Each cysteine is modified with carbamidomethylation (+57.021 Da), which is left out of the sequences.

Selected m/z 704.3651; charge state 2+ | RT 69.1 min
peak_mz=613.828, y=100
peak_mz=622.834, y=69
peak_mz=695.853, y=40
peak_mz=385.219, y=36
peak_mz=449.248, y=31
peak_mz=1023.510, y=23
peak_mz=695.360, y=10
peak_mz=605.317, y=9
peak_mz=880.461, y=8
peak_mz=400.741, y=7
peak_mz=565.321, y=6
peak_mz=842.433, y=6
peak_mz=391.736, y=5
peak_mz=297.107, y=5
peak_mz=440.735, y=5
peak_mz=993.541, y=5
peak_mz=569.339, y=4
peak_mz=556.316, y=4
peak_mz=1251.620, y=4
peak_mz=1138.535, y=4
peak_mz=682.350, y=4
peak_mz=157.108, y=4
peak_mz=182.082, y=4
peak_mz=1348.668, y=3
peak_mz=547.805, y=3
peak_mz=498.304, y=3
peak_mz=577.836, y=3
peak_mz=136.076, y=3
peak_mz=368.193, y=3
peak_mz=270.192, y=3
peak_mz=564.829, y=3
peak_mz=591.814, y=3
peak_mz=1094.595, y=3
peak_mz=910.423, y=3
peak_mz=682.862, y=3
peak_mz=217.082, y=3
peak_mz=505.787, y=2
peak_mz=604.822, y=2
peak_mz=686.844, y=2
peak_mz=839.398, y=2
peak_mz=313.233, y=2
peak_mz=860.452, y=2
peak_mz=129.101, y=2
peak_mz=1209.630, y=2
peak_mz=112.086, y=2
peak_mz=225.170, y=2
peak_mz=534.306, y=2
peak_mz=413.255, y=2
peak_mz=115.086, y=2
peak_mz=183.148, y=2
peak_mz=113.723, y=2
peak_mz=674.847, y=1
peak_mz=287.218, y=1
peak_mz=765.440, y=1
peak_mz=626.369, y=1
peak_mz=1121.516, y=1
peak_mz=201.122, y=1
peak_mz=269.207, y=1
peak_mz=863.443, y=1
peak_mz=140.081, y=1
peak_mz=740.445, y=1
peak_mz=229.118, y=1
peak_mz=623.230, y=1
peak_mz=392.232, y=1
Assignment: RLDLAGRDLTDY
Probability correct: 0.99
Alternatives: none close
PTMs: none
Calculated mass: 1406.7154 Da
Intensity explained: 71%
Backbone bonds with an ion: 11 of 11
Neutral mass: 1406.716 Da
Fragment assignments: 112.086 -> Imm-R-NH3, 136.076 -> Imm-Y, 182.082 -> y1, 201.122 -> internal LD-CO, 217.082 -> internal TD, 229.118 -> internal LD, 270.192 -> b2, 297.107 -> y2, 368.193 -> b3-NH3, 385.219 -> b3, 391.736 -> b7++, 440.735 -> b8-NH3++, 449.248 -> b8++, 498.304 -> b4, 505.787 -> b9++, 547.805 -> b10-NH3++, 556.316 -> b10++, 569.339 -> b5, 604.822 -> b11-H2O++, 605.317 -> b11-NH3++, 613.828 -> b11++, 626.369 -> b6, 695.360 -> precursor-H2O++, 695.853 -> precursor-NH3++, 765.440 -> b7-NH3, 839.398 -> y7, 880.461 -> b8-NH3, 910.423 -> y8, 993.541 -> b9-NH3, 1023.510 -> y9, 1094.595 -> b10-NH3, 1121.516 -> y10-NH3, 1138.535 -> y10, 1209.630 -> b11-NH3, 1251.620 -> y11

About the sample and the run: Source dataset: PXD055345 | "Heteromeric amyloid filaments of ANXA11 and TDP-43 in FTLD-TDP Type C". Sample source (organism): Homo sapiens. Experimental condition: material: prefrontal cortex, sarkosyl-insoluble filament extract; clinical group: FTLD-TDP type C; extract: sarkosyl-insoluble, chymotrypsin digest; fraction: 3. Proteolysis: chymotrypsin. Run on Q Exactive Plus, fragmented with HCD.